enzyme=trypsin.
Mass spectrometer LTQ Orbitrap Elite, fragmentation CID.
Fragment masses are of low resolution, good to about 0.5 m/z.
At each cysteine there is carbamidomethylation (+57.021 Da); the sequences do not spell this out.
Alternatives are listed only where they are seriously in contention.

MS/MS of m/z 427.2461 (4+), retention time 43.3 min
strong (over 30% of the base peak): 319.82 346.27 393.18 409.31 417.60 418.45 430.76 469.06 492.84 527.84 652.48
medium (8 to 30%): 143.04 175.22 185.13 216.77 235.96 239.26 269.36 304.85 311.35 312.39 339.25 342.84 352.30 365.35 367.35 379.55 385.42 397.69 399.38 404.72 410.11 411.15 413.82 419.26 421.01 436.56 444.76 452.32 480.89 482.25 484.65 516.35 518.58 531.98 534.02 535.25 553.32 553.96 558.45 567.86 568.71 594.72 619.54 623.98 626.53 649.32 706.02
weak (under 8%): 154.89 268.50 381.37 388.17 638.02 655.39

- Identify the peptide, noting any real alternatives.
  VLAPTAVSETVLNVHR, probability 99%

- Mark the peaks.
  175.22,y1
185.13,a2
319.82,y5++
381.37,b4
393.18,y3-H2O
409.31,y11+++
482.25,b5
527.84,y9++
553.32,b6
652.48,b7

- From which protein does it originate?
  Vitellogenin (vtg1, Q92093), residues 119 to 134 (other genes whose proteins hold it: 5).

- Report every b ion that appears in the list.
  b4, b5, b6 and b7.